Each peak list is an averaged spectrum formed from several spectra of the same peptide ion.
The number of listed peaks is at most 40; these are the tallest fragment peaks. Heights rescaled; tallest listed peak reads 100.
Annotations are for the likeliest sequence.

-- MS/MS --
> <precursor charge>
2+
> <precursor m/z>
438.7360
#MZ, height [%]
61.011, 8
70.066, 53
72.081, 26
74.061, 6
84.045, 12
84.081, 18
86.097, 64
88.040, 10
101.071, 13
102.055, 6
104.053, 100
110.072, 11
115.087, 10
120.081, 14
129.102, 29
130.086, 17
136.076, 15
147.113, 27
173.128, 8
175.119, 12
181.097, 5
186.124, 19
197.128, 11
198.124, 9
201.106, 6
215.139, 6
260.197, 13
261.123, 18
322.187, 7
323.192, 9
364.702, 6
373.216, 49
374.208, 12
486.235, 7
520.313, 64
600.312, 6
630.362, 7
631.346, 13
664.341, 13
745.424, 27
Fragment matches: y1 at 147.113, y2 at 260.197, y4 at 520.313, y6 at 745.424, y6++ at 373.216, y1-H2O at 129.102, y1-NH3 at 130.086, y5-NH3 at 631.346, y6-NH3++ at 364.702, a2 at 201.106, PY internal at 261.123, PYI internal at 374.208, PQPY internal at 486.235, immonium P at 70.066, immonium Q-NH3 at 84.045, immonium K-NH3 at 84.081, immonium L/I at 86.097, immonium Q at 101.071, immonium M at 104.053, immonium Y at 136.076
Call: MPQPYIK
Est. probability: 0.99
Lower-ranked matches: none in contention
Monoisotopic mass: 875.4575 Da; Explained intensity: 73%; Protein match: NADH-quinone oxidoreductase subunit G (nuoG, P33602); Species: Escherichia coli

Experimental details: This one is from Escherichia coli. Fragmentation = HCD.